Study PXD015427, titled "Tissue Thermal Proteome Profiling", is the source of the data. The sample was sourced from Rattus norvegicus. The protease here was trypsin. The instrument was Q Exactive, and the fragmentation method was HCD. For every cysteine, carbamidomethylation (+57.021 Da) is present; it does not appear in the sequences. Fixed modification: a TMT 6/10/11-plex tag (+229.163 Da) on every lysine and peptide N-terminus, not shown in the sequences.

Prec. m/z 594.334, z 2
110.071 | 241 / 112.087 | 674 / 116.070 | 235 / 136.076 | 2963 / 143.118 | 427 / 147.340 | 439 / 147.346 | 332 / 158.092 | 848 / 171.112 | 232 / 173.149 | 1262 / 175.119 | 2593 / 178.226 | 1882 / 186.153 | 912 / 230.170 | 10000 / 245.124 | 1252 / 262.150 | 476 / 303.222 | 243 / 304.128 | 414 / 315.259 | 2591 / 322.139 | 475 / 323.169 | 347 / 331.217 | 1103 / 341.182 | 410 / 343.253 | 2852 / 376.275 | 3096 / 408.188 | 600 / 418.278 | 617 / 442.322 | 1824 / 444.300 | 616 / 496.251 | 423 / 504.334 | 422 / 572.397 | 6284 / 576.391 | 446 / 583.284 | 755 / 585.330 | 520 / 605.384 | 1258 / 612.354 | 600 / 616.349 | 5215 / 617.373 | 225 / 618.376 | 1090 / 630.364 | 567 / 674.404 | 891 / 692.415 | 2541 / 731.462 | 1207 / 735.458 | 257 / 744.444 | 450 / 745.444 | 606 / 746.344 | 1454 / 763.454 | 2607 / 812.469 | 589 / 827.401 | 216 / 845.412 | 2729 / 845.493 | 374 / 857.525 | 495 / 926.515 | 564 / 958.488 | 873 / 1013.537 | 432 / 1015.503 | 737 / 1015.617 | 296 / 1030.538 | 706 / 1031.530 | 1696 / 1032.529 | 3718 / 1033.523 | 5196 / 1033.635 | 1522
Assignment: IVYSAYSR
ID confidence: almost certain, 99%
Next best: none
Modifications: only the fixed ones
Chemical formula: C52[13C]4H87N12[15N]O15
Theoretical neutral mass: 1186.6549 Da
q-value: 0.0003
Protein: Dpy-19 like 2 (Dpy19l2, A0A8I6G8Q8)
Position in protein: 704-711
Order not shown by the fragments: none
Labelled peaks: imm. R-NH3 at 112.087 | imm. Y at 136.076 | y1-NH3 at 158.092 | y1 at 175.119 | tag ion at 230.170 | y2-NH3 at 245.124 | y2 at 262.150 | internal YSA-H2O at 304.128 | a1 at 315.259 | internal YSA at 322.139 | b1 at 343.253 | y3-NH3 at 408.188 | b2 at 442.322 | y4 at 496.251 | y5 at 583.284 | precursor-H2O 2+ at 585.330 | b3 at 605.384 | b4-H2O at 674.404 | b4 at 692.415 | a5 at 735.458 | b5-H2O at 745.444 | y6 at 746.344 | b5 at 763.454 | y7-H2O at 827.401 | y7 at 845.412 | b6 at 926.515